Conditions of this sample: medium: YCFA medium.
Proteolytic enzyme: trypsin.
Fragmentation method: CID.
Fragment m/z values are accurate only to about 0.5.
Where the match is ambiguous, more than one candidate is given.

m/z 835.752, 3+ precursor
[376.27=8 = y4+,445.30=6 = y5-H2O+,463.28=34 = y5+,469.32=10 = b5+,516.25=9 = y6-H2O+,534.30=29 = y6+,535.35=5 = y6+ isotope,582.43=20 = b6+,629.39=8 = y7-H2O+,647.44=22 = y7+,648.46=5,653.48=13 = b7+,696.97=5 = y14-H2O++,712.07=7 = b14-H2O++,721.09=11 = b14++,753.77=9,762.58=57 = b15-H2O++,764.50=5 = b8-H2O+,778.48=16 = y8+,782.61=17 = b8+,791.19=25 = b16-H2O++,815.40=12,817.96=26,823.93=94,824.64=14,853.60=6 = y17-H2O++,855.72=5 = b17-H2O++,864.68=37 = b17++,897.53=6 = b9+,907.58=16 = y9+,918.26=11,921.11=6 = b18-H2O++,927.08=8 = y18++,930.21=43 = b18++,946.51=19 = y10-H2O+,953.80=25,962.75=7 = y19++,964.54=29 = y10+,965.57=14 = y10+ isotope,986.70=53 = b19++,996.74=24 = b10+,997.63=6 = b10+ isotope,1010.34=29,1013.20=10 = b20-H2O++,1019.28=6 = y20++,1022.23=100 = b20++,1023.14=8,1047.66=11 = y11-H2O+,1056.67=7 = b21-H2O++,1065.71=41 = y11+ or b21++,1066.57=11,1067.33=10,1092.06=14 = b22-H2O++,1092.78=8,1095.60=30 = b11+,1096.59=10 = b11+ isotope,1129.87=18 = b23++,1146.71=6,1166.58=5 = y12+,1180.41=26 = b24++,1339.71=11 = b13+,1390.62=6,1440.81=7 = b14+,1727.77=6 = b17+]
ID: IGGQILAEDVVDETTGEMLASAGTK (0.99)
Chemical formula: C105H177N27O41S | Theoretical neutral mass: 2504.2316 Da | Bonds covered: 18 of 24 | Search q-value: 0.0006 | From protein: DNA-directed RNA polymerase subunit beta (rpoB, A0A1M5ZRY5)